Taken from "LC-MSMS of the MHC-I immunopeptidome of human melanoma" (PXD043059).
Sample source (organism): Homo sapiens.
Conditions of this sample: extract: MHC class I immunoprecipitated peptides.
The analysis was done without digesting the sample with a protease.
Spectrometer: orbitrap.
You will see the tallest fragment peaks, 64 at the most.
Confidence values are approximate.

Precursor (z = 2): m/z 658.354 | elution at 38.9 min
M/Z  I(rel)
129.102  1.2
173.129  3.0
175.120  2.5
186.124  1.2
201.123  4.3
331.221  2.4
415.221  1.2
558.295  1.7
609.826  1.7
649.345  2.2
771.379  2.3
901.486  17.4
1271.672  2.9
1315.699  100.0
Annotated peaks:
  175.12 y1 +R
  331.22 y2 +R
  901.49 y8
  558.30 y10++ +VD
  201.12 b2 +TV
  415.22 b4 +VD
  771.38 y7-NH3
  173.13 a2
  649.35 precursor-H2O++
  1315.70 precursor
Peptide: TVVDIGSSPERR, probability 0.90
PTMs: none
Elemental formula: C54H94N18O20
Theoretical neutral mass: 1314.6892 Da
Cleavages seen: 4 of 11
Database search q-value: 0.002
Protein match: Zinc finger protein 875 (ZNF875, P10072)
Protein positions: 213-224
Protein's organism: Homo sapiens